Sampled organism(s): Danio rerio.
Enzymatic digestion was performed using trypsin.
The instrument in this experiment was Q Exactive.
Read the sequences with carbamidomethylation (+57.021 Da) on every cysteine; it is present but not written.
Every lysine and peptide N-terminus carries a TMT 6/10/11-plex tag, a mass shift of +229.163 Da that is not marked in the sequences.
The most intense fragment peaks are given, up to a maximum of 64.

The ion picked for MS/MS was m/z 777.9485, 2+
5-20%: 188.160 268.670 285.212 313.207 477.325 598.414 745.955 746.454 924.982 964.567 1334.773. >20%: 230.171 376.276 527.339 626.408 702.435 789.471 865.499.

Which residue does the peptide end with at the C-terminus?
K, that is, lysine.

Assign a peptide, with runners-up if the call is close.
M(ox)LTVYPQTK (0.99)

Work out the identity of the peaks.
intact tag 230.171, y1 376.276, y2 477.325, b3-CH4SO 527.339, b4-CH4SO 626.408, y4 702.435, parent-CH4SO 2+ 745.955, parent-CH4SO 2+ M+1 746.454, b5-CH4SO 789.471, y5 865.499, y6 964.567

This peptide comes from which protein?
Hemoglobin subunit alpha (hbaa1, Q90487), residues 33 to 41; it is shared, with other genes numbering 2.

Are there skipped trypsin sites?
No.